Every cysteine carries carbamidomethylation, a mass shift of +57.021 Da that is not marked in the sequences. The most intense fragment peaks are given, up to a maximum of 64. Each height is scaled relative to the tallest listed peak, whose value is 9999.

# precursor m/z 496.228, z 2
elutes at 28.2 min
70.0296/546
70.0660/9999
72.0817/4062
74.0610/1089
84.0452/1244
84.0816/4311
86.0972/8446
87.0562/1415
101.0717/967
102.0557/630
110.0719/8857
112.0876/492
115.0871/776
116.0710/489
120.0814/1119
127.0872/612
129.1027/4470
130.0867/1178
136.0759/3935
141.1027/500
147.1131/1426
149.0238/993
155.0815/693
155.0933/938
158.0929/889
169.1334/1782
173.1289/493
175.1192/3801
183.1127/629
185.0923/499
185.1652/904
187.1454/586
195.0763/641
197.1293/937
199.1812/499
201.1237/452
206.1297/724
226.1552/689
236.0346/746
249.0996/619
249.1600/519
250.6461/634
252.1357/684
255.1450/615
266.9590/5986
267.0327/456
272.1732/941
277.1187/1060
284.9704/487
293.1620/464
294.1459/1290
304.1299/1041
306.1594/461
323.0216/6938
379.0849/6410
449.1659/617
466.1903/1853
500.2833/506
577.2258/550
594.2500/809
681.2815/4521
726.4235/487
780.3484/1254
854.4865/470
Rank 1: NPVSQCMR [secure]
Share of listed intensity explained: 31%
Backbone bonds with an ion: 6 of 7
From protein: TAR DNA-binding protein 43 (TARDBP, Q13148)
Residues the ladder does not order: N1-P2
Ions assigned:
Imm-P: 70.0660
y5: 681.2815
Imm-V: 72.0817
y1: 175.1192
y3: 466.1903
a1: 87.0562
b3-NH3: 294.1459
y6: 780.3484
Imm-Q-NH3: 84.0452
Imm-Q: 101.0717
y1-NH3: 158.0929
y4: 594.2500
b2-NH3: 195.0763
y3-NH3: 449.1659
y4-NH3: 577.2258
Imm-R-NH3: 112.0876
b3-H2O: 293.1620
y2: 306.1594

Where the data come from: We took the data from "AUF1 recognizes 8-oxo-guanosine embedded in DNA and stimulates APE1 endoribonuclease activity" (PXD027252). The sample was sourced from Homo sapiens. Conditions of this sample: treatment: bait: dsDNA with 8-oxo-riboG. Cleavage enzyme: trypsin. MS/MS on Q Exactive, fragmentation by HCD.